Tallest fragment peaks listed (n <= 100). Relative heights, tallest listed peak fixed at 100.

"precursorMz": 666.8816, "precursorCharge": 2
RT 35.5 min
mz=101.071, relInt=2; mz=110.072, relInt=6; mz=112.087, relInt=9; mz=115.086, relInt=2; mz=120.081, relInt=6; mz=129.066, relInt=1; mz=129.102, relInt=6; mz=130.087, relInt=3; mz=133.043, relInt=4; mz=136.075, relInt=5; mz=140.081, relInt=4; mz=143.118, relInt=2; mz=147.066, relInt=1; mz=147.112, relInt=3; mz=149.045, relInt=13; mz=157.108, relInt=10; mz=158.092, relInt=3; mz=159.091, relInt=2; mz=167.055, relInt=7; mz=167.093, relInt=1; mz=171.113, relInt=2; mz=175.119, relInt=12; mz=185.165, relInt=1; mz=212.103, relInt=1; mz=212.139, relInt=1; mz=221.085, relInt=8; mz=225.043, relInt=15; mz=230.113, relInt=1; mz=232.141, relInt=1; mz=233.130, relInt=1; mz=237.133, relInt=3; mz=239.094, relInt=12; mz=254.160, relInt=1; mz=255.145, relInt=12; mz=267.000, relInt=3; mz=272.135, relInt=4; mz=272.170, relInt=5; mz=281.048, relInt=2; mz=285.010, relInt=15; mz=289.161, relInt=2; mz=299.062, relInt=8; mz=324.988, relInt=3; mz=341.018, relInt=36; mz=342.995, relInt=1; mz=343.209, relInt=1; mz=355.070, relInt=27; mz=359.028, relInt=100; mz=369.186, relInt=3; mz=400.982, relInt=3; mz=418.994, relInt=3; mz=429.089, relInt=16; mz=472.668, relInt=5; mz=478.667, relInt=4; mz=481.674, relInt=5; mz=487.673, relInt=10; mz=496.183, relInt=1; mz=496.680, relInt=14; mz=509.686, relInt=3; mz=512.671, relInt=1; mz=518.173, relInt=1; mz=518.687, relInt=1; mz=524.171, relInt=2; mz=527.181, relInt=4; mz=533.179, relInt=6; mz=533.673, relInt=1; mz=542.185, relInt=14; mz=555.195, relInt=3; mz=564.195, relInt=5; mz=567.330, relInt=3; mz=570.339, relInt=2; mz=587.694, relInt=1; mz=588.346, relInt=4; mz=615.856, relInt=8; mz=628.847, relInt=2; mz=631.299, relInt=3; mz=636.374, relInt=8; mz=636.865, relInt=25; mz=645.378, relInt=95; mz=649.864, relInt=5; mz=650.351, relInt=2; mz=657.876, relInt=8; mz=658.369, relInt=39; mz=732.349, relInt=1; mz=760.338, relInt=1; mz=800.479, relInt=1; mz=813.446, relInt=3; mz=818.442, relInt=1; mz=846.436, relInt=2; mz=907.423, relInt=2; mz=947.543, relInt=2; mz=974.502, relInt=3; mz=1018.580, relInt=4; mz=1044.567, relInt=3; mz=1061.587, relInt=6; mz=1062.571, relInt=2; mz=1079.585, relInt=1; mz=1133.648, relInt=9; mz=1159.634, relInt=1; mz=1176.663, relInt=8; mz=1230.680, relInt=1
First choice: RPYLK(carb)VFNPR
Conf.: 70%
Runners-up: none
Annotated peaks:
y1 175.119
y2 272.170
y8 1079.585
y9 1176.663
b2 254.160
b6 800.479
b7 947.543
b8 1061.587
y1-18 157.108
y1-17 158.092
y2-17 255.145
y3-17 369.186
y8-17 1062.571
y9-17 1159.634
b2-17 237.133
b8-17 1044.567
precursor-18^2 657.876
precursor-17^2 658.369
Imm-R-17 112.087
Imm-F 120.081
Imm-Y 136.075

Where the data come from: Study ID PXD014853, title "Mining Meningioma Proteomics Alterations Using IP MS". Species sampled: Homo sapiens. Interaction partners of Annexin A2 (ANXA2) were sought in meningioma brain tumor tissue by immunoprecipitation with an ANXA2-specific antibody followed by LC-MS/MS. This belongs to a larger proteomics study of meningioma grades versus non-tumor controls. Experimental condition: material: brain tumor tissue lysate; treatment: immunoprecipitation with anti-ANXA2 antibody; extract: ANXA2 immunoprecipitate, SDS-PAGE separated. The proteins were cleaved with trypsin. MS/MS on Q Exactive, fragmentation by HCD.